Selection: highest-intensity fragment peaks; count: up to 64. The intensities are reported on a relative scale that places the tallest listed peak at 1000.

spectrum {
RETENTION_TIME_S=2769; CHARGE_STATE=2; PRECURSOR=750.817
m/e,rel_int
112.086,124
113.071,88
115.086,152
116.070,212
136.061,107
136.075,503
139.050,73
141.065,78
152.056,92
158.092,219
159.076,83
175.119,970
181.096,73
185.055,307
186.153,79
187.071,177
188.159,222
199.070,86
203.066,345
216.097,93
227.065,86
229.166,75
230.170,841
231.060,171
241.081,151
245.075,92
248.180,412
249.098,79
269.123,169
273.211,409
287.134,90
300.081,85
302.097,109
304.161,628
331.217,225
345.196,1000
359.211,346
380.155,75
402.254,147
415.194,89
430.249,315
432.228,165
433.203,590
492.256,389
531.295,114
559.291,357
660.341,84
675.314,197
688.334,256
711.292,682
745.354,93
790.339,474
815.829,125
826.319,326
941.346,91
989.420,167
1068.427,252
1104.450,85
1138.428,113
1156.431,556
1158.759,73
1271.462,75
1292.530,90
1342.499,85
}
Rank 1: (+229.16)-N(+0.98)SQDDYDEER
Certainty: near certain, 99%
Molecular formula: C57[13C]4H90N15[15N]O28
Theoretical neutral mass: 1499.6215 Da
Matched intensity: 58%
Bond coverage: 8 of 9
Protein match: Signal recognition particle subunit SRP72 (SRP72, O76094)
Protein positions: 138-147
Taxon: Homo sapiens
Measured neutral mass: 1499.619 Da
Fragment annotation:
y1: 175.119
y2: 304.161
y3: 433.203
y5: 711.292
y6: 826.319
y7: 941.346
y9: 1156.431
b1: 345.196
b2: 432.228
b4: 675.314
b5: 790.339
b7: 1068.427
y1-NH3: 158.092
y2-NH3: 287.134
y3-H2O: 415.194
y9-H2O: 1138.428
internal-DD-CO: 203.066
internal-SQ: 216.097
internal-DE-H2O: 227.065
internal-DD: 231.060
internal-DE: 245.075
R-NH3 immonium: 112.086
Y immonium: 136.075
cleaved tag: 230.170

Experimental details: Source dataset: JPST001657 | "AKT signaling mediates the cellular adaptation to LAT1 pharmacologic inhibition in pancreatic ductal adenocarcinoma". Species: Homo sapiens. Experimental condition: strain: MIA PaCa-2; material: cells. Protease used: trypsin. Note that the instrument was Q Exactive.